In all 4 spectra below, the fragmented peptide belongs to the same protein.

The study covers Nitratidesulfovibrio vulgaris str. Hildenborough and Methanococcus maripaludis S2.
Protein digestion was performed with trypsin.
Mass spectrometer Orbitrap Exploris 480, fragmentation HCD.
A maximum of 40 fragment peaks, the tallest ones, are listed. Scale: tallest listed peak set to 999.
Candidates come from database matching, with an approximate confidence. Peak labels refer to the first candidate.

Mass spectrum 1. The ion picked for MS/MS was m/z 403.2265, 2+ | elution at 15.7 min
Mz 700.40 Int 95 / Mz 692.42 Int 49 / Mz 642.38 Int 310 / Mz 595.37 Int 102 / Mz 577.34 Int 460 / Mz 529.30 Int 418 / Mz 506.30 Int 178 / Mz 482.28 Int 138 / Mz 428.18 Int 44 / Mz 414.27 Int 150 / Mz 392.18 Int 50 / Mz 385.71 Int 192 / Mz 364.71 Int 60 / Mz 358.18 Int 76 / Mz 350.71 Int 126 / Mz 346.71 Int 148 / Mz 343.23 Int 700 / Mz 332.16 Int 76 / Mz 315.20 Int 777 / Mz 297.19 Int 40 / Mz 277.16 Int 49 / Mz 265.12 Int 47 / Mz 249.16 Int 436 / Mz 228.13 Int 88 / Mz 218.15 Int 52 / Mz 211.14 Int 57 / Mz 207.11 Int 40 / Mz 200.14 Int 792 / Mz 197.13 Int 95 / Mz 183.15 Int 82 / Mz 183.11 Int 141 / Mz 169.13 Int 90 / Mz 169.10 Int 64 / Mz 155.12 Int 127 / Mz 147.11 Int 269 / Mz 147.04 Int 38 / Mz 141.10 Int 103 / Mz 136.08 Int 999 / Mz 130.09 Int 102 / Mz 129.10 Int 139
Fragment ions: 147.11 = y1 | 218.15 = y2 | 315.20 = y3 | 414.27 = y4 | 529.30 = y5 | 642.38 = y6 | 277.16 = b2 | 392.18 = b3 | 129.10 = y1-H2O | 130.09 = y1-NH3 | 200.14 = y2-H2O | 297.19 = y3-H2O | 249.16 = a2 | 141.10 = internal PA-CO | 169.10 = internal PA | 169.13 = internal VP-CO | 197.13 = internal VP | 136.08 = Imm-Y
Top candidate: YLDVPAK - 99%

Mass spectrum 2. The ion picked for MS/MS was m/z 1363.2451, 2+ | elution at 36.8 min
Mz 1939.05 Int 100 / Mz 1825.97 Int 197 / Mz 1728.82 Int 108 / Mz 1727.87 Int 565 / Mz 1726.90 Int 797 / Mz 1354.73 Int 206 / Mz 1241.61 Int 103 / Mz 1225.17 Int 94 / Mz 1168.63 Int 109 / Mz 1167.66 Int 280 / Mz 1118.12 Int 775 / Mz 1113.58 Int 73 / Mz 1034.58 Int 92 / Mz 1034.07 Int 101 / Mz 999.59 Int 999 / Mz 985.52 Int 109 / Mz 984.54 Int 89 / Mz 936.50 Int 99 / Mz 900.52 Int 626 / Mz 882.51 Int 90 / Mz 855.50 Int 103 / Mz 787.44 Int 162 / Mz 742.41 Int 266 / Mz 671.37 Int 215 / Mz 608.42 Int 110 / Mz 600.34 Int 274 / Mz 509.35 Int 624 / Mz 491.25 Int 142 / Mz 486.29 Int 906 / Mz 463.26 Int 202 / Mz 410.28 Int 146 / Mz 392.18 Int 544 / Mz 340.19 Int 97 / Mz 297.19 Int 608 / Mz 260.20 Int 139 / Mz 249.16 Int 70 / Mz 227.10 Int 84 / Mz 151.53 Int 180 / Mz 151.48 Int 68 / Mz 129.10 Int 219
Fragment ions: 260.20 = y2 | 486.29 = y4 | 600.34 = y5 | 671.37 = y6 | 742.41 = y7 | 855.50 = y8 | 984.54 = y9 | 1113.58 = y10 | 1726.90 = y16 | 1825.97 = y17 | 1939.05 = y18 | 1034.07 = y19++ | 1118.12 = y21++ | 1167.66 = y22++ | 1225.17 = y23++ | 392.18 = b3 | 491.25 = b4 | 787.44 = b7 | 900.52 = b8 | 999.59 = b9 | 129.10 = y1-H2O | 882.51 = b8-H2O | 249.16 = a2 | 463.26 = a4 | 1354.73 = precursor-NH3++ | 227.10 = internal PE | 297.19 = internal PAK | 340.19 = internal PEI | 410.28 = internal PAKI | 509.35 = internal PAKIV
Top candidate: YLDVPAKIVPNSTTLEEIAANPEIK - 99%

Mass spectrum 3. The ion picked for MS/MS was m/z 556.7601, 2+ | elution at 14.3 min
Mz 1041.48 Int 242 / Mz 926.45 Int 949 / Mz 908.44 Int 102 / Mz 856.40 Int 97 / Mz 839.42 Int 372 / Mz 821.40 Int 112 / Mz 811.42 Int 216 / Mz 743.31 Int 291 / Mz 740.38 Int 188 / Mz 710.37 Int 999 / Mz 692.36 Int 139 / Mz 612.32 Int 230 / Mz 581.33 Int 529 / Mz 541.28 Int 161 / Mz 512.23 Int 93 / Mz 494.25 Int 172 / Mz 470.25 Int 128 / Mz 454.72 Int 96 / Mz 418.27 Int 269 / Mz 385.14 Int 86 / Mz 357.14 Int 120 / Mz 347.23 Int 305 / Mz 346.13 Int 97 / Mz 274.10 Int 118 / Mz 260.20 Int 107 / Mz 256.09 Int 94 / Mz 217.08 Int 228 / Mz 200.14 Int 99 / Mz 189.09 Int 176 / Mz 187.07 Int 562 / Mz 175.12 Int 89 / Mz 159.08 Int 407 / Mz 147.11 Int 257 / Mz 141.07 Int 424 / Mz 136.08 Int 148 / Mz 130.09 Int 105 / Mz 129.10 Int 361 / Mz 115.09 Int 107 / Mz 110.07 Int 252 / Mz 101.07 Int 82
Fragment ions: 147.11 = y1 | 260.20 = y2 | 347.23 = y3 | 418.27 = y4 | 581.33 = y5 | 710.37 = y6 | 839.42 = y7 | 926.45 = y8 | 1041.48 = y9 | 187.07 = b2 | 274.10 = b3 | 129.10 = y1-H2O | 130.09 = y1-NH3 | 692.36 = y6-H2O | 821.40 = y7-H2O | 908.44 = y8-H2O | 454.72 = y8-H2O++ | 512.23 = y9-H2O++ | 256.09 = b3-H2O | 385.14 = b4-H2O | 159.08 = a2 | 189.09 = internal SE-CO | 217.08 = internal SE | 346.13 = internal SEE | 136.08 = Imm-Y
Top candidate: ADSEEYASIK - 99%

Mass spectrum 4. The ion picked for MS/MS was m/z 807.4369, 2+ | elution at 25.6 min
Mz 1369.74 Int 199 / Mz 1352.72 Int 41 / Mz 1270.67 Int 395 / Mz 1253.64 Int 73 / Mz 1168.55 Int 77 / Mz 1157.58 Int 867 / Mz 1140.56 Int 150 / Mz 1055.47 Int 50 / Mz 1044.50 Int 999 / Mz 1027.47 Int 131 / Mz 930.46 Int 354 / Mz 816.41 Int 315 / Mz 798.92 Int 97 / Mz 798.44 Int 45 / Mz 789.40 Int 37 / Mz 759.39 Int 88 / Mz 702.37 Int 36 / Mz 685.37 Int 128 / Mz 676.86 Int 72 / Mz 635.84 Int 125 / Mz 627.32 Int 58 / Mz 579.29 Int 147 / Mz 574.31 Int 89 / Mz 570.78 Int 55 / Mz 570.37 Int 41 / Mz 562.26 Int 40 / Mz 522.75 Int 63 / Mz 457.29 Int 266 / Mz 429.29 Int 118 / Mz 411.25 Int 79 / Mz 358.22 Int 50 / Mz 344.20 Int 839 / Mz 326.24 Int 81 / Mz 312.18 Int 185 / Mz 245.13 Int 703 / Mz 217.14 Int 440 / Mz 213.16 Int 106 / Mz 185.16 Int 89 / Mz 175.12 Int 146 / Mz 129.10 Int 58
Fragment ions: 175.12 = y1 | 312.18 = y2 | 411.25 = y3 | 574.31 = y4 | 702.37 = y5 | 759.39 = y6 | 816.41 = y7 | 930.46 = y8 | 1044.50 = y9 | 522.75 = y9++ | 1157.58 = y10 | 579.29 = y10++ | 1270.67 = y11 | 635.84 = y11++ | 1369.74 = y12 | 685.37 = y12++ | 245.13 = b2 | 344.20 = b3 | 457.29 = b4 | 570.37 = b5 | 1027.47 = y9-NH3 | 1140.56 = y10-NH3 | 570.78 = y10-NH3++ | 1253.64 = y11-NH3 | 627.32 = y11-NH3++ | 1352.72 = y12-NH3 | 676.86 = y12-NH3++ | 217.14 = a2 | 429.29 = a4 | 798.92 = precursor-NH3++ | 185.16 = internal IV-CO | 213.16 = internal IV | 326.24 = internal IVI
Top candidate: MIVILNNGGQYVHR - 99%

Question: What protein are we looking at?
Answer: GMP synthase [glutamine-hydrolyzing] subunit A (guaAA, Q6LXA7, Methanococcus maripaludis).

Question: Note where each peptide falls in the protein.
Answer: MIVILNNGGQYVHR (1-14), YLDVPAK (21-27), YLDVPAKIVPNSTTLEEIAANPEIK (21-45), ADSEEYASIK (93-102).

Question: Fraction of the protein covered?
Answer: Sequence coverage is 26% (49 of 189 residues).